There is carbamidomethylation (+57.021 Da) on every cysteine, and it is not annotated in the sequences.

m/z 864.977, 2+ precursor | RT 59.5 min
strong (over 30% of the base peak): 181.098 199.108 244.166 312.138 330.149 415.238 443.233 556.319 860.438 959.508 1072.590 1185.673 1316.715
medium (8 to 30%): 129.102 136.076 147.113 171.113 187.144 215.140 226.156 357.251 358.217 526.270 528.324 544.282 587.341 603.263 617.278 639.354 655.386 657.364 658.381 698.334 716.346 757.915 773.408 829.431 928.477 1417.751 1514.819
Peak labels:
  147.113 y_1
  244.166 y_2
  357.251 y_3
  587.341 y_5
  658.381 y_6
  773.408 y_7
  860.438 y_8
  959.508 y_9
  1072.590 y_10
  1185.673 y_11
  1316.715 y_12
  1514.819 y_14
  757.915 y_14^2
  215.140 b_2
  544.282 b_5
  657.364 b_6
  129.102 y_1-H2O
  226.156 y_2-H2O
  526.270 b_5-H2O
  639.354 b_6-H2O
  187.144 a_2
  171.113 int(TP-CO)
  181.098 int(TP-H2O)
  199.108 int(TP)
  312.138 int(PTM-H2O)
  330.149 int(PTM)
  358.217 int(MLL)
  443.233 int(PTML)
  556.319 int(PTMLL)
  655.386 int(PTMLLV)
Best match: ITPTMLLVSDATELPK - confident
Mods: none | Monoisotopic mass: 1727.9379 Da | Matched intensity: 87% | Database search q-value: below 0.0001 | Neutral mass: 1727.939 Da | Residues the ladder does not order: I1-T2, P3-T4, T12-E13

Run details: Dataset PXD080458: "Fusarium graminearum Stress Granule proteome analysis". Source species: Fusarium graminearum. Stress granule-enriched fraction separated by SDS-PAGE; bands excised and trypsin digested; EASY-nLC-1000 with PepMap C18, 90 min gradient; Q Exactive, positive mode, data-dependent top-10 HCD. Sample conditions: extract: stress granule-enriched fraction. The protease used was trypsin. Measurements were performed with Q Exactive as the instrument.